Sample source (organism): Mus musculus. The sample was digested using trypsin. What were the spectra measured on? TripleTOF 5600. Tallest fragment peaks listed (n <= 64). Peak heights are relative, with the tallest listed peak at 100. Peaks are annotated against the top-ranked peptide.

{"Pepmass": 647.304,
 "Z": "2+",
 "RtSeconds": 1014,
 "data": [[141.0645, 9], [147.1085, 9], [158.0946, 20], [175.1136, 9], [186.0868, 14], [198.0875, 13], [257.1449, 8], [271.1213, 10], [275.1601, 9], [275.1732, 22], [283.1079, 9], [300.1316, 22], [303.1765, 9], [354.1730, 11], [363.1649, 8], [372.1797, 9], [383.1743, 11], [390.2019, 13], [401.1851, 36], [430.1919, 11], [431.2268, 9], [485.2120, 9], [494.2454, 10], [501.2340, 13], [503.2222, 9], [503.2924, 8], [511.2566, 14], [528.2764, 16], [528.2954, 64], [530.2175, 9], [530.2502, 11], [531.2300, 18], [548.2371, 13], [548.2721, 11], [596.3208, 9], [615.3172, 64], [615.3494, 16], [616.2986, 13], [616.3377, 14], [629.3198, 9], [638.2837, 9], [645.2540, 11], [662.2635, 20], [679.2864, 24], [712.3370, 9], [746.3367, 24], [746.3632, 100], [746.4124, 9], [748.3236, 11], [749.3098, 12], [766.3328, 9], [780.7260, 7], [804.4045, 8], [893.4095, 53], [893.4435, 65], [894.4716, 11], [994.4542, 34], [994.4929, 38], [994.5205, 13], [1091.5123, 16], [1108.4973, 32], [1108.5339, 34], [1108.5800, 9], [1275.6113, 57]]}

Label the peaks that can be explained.
303.1765: y2, 528.2954: y4, 615.3172: y5, 746.3632: y6, 893.4435: y7, 994.4929: y8, 1108.5339: y9, 186.0868: b2, 300.1316: b3, 401.1851: b4, 548.2371: b5, 679.2864: b6, 766.3328: b7, 511.2566: y4-NH3, 1091.5123: y9-NH3, 283.1079: b3-NH3, 383.1743: b4-H2O, 531.2300: b5-NH3, 662.2635: b6-NH3, 158.0946: a2, 363.1649: int NTF

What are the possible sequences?
1. NANTFMSPQQR	0.99